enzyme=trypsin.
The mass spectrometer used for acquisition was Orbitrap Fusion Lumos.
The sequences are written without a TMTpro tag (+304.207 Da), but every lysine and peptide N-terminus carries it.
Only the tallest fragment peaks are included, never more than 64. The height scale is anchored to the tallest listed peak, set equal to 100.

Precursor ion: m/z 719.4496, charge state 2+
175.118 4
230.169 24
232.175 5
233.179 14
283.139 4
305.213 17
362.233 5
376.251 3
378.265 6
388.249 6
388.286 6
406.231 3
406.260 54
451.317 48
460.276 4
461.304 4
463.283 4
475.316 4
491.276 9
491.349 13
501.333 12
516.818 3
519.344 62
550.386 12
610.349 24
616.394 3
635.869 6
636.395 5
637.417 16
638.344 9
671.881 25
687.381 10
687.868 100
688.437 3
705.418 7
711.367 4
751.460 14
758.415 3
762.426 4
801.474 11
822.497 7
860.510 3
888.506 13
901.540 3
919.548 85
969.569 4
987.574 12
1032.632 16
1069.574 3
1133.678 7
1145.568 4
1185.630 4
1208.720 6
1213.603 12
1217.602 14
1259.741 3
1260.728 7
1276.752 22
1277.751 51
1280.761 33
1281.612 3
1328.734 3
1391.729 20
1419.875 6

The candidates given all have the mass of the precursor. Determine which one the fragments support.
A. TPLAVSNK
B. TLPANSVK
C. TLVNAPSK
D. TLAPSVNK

B, peptide TLPANSVK. Match counts for b and y ions: 8 for A, 15 for B, 8 for C and 9 for D.

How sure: 0.99
Peak annotations:
919.55	y6+
519.34	b2+
406.26	b1+
451.32	y1+
305.21	intact tag
637.42	y3+
1032.63	y7+
751.46	y4+
491.35	a2+
888.51	b6+
987.57	b7+
501.33	b2-H2O+
550.39	y2+
801.47	b5+
822.50	y5+
378.27	a1+
460.28	y6++
283.14	internal-PAN
969.57	b7-H2O+
516.82	y7++
860.51	a6+
901.54	y6-H2O+
616.39	b3+